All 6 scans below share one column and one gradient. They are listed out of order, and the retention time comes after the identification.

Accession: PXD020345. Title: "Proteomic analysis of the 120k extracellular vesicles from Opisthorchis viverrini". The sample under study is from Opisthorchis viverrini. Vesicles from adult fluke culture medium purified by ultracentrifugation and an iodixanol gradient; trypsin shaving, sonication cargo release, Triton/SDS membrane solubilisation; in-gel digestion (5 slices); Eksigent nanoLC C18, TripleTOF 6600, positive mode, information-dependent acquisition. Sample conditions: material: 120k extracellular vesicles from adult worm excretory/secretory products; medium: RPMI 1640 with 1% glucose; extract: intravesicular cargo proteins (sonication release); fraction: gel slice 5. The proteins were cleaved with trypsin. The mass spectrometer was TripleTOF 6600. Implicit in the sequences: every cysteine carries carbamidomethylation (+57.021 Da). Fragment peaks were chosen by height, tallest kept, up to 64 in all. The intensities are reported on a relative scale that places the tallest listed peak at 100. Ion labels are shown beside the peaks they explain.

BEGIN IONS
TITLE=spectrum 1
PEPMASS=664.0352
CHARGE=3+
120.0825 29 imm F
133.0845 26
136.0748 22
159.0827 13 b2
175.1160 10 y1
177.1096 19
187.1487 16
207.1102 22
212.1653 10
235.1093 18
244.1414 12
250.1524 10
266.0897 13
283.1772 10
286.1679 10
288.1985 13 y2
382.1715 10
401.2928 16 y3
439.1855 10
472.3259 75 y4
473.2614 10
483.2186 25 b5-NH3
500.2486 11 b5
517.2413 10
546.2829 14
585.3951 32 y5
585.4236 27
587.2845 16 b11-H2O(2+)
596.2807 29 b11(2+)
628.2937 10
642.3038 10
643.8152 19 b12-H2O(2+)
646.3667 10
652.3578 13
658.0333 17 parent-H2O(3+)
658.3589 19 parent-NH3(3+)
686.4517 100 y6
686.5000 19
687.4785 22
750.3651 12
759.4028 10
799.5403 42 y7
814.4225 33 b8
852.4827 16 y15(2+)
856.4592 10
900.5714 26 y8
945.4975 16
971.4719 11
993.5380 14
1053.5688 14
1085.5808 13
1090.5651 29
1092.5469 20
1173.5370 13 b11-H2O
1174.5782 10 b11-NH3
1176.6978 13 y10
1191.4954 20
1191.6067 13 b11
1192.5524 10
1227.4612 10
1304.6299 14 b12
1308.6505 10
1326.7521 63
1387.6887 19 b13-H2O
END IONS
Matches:
#1 TGQNVDKAFETLTLAILR: 99%
Recorded at 38.4 min

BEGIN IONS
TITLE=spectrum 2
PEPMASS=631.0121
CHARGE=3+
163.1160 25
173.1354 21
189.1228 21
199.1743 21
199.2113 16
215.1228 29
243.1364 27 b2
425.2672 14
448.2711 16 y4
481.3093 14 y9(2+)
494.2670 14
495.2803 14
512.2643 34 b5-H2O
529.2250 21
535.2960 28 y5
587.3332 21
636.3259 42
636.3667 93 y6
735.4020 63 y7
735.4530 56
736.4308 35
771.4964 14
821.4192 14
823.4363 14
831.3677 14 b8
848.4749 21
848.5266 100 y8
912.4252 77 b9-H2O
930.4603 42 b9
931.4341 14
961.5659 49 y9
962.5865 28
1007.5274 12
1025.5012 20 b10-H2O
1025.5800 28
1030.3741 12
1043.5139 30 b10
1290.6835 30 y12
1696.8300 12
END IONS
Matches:
#1 ELSTVADDVIIVTSSLTK: 99%
Recorded at 40.5 min

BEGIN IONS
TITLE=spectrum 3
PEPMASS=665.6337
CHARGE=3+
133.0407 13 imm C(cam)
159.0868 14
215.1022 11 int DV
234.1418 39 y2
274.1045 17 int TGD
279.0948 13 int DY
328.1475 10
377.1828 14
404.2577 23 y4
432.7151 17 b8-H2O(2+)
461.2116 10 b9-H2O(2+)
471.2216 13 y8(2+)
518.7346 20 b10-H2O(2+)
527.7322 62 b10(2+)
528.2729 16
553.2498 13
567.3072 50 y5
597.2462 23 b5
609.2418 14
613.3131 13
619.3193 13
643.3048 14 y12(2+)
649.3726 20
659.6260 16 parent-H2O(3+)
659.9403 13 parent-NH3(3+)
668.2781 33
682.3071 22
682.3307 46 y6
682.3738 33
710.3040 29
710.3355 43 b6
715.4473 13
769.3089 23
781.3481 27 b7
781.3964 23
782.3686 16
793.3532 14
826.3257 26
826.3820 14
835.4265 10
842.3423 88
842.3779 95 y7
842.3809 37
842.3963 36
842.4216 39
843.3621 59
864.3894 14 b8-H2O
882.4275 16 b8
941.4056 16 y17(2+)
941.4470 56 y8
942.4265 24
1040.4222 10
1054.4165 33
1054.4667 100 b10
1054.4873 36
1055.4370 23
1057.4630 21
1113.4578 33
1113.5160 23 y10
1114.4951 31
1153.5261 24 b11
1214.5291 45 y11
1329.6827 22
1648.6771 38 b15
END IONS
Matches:
#1 IDAHCIATGDVCDYGISK: 99%
Recorded at 22.7 min

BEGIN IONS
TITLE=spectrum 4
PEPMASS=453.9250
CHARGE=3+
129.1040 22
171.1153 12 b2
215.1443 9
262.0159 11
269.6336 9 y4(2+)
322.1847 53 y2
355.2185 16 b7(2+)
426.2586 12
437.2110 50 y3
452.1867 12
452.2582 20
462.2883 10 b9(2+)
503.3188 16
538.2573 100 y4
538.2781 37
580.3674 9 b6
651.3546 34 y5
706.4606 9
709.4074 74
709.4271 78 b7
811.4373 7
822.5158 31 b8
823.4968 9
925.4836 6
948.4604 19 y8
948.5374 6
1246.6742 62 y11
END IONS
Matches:
#1 LGLKPAEITDFR: 99%
Recorded at 25.4 min

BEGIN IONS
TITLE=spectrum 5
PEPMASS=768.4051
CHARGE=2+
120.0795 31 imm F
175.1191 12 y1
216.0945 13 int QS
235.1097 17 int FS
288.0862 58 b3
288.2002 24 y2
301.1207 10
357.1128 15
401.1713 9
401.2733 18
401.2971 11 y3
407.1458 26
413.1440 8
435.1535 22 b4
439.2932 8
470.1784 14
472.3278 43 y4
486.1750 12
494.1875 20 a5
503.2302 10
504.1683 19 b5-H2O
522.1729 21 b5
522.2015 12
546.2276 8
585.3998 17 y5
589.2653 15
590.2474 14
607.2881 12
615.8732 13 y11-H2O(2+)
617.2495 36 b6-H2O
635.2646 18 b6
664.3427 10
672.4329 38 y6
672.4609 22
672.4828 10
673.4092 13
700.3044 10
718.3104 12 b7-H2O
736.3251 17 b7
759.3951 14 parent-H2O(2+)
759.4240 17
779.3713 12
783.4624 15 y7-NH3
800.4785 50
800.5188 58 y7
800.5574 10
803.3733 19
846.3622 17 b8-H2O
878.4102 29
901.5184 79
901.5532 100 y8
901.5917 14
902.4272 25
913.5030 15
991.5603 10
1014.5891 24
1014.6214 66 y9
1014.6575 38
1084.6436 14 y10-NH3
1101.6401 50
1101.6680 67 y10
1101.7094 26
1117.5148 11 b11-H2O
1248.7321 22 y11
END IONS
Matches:
#1 DGDFSLTQSLAILR: 99%
Recorded at 35.6 min

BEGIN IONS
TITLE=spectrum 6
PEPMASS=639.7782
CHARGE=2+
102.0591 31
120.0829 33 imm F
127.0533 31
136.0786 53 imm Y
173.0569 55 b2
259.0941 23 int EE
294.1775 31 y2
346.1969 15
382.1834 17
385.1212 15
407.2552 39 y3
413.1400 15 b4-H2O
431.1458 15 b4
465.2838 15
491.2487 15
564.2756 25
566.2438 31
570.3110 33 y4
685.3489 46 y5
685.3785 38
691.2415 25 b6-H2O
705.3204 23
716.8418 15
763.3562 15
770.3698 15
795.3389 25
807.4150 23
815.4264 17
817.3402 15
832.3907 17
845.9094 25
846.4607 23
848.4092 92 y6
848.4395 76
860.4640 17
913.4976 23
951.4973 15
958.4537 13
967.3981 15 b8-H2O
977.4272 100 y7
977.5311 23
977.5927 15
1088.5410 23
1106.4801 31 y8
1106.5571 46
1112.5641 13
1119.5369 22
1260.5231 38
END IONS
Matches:
#1 GDEEYDYLFK: 99%
Recorded at 27.5 min